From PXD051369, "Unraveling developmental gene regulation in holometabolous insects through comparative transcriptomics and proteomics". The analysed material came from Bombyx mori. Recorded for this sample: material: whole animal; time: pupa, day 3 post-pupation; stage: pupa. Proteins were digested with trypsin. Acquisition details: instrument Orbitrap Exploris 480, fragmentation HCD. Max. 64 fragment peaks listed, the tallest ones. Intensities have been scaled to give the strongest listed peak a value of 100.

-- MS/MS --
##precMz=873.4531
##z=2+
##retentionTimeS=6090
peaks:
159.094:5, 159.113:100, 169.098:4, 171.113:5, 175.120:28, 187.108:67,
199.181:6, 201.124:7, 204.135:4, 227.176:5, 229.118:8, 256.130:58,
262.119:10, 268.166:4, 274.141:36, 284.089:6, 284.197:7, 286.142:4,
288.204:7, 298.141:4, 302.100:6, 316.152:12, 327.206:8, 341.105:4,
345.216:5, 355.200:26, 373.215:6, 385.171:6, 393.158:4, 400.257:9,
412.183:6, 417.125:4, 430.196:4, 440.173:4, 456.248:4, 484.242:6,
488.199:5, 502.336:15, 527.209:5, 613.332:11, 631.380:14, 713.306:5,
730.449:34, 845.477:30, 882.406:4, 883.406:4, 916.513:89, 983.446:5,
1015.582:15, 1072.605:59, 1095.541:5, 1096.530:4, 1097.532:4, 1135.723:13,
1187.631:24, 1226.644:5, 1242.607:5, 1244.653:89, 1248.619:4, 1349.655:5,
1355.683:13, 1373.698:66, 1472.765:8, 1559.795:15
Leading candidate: SVSVEGDGVADVETLLR
Posterior probability: 99%
PTMs: none; Calculated monoisotopic mass: 1744.8843 Da; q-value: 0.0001; Measured neutral mass: 1744.892 Da; Residues the ladder does not order: S1-V2, T14-L15
Annotated peaks: {"a2": 159.113, "b2-H2O": 169.098, "internal VA": 171.113, "y1": 175.120, "b2": 187.108, "internal LL-CO": 199.181, "internal VE-CO": 201.124, "internal LL": 227.176, "internal VE": 229.118, "b3-H2O": 256.130, "b3": 274.141, "internal EGD-H2O": 284.089, "internal VEG": 286.142, "y2": 288.204, "internal SVE-H2O": 298.141, "internal EGD": 302.100, "internal SVE": 316.152, "b4-H2O": 355.200, "b5-H2O": 484.242, "y4": 502.336, "y5": 631.380, "b8-H2O": 713.306, "y6": 730.449, "y7": 845.477, "y8": 916.513, "y9": 1015.582, "y10": 1072.605, "y11": 1187.631, "y12-H2O": 1226.644, "y12": 1244.653, "y13-H2O": 1355.683, "y13": 1373.698, "y14": 1472.765, "y15": 1559.795}